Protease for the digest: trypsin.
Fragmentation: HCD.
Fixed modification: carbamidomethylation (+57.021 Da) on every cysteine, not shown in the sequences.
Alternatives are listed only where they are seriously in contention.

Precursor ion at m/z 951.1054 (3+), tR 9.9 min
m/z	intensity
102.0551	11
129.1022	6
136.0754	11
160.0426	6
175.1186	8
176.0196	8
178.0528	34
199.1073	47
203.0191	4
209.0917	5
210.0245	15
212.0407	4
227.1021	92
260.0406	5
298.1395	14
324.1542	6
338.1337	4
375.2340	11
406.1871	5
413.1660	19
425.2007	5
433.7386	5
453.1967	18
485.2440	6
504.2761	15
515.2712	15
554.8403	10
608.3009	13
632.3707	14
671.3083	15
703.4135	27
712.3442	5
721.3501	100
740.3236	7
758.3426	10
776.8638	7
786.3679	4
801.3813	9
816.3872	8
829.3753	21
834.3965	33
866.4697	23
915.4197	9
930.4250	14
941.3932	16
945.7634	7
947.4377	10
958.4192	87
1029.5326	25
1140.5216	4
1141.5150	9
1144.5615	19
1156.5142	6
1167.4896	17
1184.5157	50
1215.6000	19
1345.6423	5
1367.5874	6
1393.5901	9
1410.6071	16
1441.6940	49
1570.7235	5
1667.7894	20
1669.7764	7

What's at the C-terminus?
R, arginine.

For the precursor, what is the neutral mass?
In daltons, 2850.294, from (m/z − 1.00728) × 3.

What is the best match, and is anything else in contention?
[Carbamyl]-DRVAGESAEPEPEPEADYYAKEVTR
How sure: confident

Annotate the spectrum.
  102.0551 imm(E)
  136.0754 imm(Y)
  175.1186 y(1)
  199.1073 internal EP-CO
  209.0917 internal EP-H2O
  227.1021 internal EP
  298.1395 internal AEP
  324.1542 internal PEP
  375.2340 y(3)
  406.1871 b(8)-H2O^2
  413.1660 internal PEAD
  433.7386 y(7)^2
  453.1967 internal EPEP
  485.2440 b(4)
  504.2761 y(4)
  515.2712 y(8)^2
  608.3009 y(10)^2
  632.3707 y(5)
  671.3083 b(6)
  703.4135 y(6)
  712.3442 y(12)-H2O^2
  721.3501 y(12)^2
  740.3236 b(7)-H2O
  758.3426 b(7)
  776.8638 y(13)-H2O^2
  801.3813 a(8)
  829.3753 b(8)
  834.3965 y(14)^2
  866.4697 y(7)
  930.4250 a(9)
  941.3932 b(9)-NH3
  947.4377 y(16)^2
  958.4192 b(9)
  1029.5326 y(8)
  1144.5615 y(9)
  1156.5142 a(11)
  1167.4896 b(11)-NH3
  1184.5157 b(11)
  1215.6000 y(10)
  1393.5901 b(13)-NH3
  1410.6071 b(13)
  1441.6940 y(12)
  1570.7235 y(13)
  1667.7894 y(14)

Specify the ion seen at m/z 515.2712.
m/z 515.2712 is identified as y(8)^2, representing the last 8 residues (YYAKEVTR), charge 2+.

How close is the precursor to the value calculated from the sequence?
A theoretical m/z of 951.1054 puts the error at 0.0 ppm.

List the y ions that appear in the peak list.
y1, y3, y4, y5, y6, y7, y8, y9, y10, y12, y13, y14 and y16.